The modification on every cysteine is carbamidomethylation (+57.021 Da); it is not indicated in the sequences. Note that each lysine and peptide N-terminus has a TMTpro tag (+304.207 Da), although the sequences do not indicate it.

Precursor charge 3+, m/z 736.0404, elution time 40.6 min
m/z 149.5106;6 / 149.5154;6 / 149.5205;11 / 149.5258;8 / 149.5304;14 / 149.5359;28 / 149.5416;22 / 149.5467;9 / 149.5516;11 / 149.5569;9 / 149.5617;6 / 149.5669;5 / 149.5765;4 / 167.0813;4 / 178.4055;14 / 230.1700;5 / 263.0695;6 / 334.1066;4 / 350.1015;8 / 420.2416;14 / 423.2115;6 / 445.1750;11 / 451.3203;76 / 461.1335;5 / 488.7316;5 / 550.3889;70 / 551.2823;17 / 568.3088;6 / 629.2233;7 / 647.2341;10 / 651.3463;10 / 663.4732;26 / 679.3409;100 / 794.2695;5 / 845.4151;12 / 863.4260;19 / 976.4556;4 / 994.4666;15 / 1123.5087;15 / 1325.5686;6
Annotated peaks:
y1	451.3203
y2	550.3889
y3	663.4732
b1	420.2416
b2	551.2823
b3	679.3409
b5	863.4260
b6	994.4666
b7	1123.5087
b9	1325.5686
b5-H2O	845.4151
b6-H2O	976.4556
a3	651.3463
int DM[Oxidation]	263.0695
int DM[Oxidation]A	334.1066
int SDM[Oxidation]	350.1015
int PSME	445.1750
int PSMESD	647.2341
Call: DMQPSMESDM[Oxidation]ALVK
Certainty: 0.99
Other possibilities: nothing close
Modified residues: oxidation on M10
Theoretical neutral mass: 2205.0977 Da
Mass error: +0.8 ppm
Explained intensity: 68%
Bonds covered: 10 of 13
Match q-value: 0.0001
From protein: Microtubule-associated protein 4 (MAP4, P27816)
Residues: 291-304

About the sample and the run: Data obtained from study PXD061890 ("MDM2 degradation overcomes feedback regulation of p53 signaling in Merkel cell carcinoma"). Taxon: Homo sapiens. The proteins had been digested by trypsin. For these measurements the instrument was Orbitrap Fusion Lumos and fragmentation was done by HCD.